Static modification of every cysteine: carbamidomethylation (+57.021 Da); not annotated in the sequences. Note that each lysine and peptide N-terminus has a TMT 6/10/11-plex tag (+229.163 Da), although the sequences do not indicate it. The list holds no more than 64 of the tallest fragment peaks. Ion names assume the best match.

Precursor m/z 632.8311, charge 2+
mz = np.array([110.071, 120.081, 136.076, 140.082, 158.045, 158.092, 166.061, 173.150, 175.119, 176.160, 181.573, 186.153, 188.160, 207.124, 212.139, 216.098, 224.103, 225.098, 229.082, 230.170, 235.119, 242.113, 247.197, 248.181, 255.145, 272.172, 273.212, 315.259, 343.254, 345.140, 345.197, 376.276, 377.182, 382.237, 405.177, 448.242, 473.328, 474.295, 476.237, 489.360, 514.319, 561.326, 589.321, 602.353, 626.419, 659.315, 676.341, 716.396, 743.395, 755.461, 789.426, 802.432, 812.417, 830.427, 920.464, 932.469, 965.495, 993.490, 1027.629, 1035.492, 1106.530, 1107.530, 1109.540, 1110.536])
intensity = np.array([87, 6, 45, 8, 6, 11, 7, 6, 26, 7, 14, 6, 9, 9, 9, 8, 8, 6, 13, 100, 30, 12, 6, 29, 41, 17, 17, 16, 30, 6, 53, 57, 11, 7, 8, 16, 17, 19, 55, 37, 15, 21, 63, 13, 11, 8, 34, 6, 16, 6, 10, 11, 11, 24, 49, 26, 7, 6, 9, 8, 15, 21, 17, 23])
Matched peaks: {"175.119": "y1 +R", "272.172": "y2 +P", "676.341": "y6", "789.426": "y7 +L", "920.464": "y8 +M", "345.197": "b1 +D", "476.237": "b2 +M", "589.321": "b3 +L", "743.395": "b5 +PG", "830.427": "b6 +S", "993.490": "b7 +Y", "158.092": "y1-NH3", "255.145": "y2-NH3", "659.315": "y6-NH3", "812.417": "b6-H2O", "448.242": "a2", "561.326": "a3", "802.432": "a6", "965.495": "a7", "224.103": "int PGS-H2O", "242.113": "int PGS", "405.177": "int PGSY", "136.076": "imm Y", "230.170": "cleaved tag"}
Proposed peptide: DMLPGSYPR (confident, 99%)
PTMs: only the fixed ones; Mass error: -0.6 ppm; Matched intensity: 50%; Neutral mass: 1263.648 Da; Stretches of unproven order: P4-G5

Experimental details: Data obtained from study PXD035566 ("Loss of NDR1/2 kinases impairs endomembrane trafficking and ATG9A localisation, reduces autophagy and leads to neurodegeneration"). The analysed material came from Mus musculus. Sample details: strain: C57BL/6J background; material: hippocampus; time: postnatal day 20; extract: total proteome (phospho-enrichment flow-through), high-pH reversed-phase fraction; tmt mix: 5 control and 5 Ndr1/2 double knockout hippocampi; fraction: high-pH fraction 4. Digest: trypsin. The instrument in this experiment was Orbitrap Eclipse; ions were fragmented by HCD.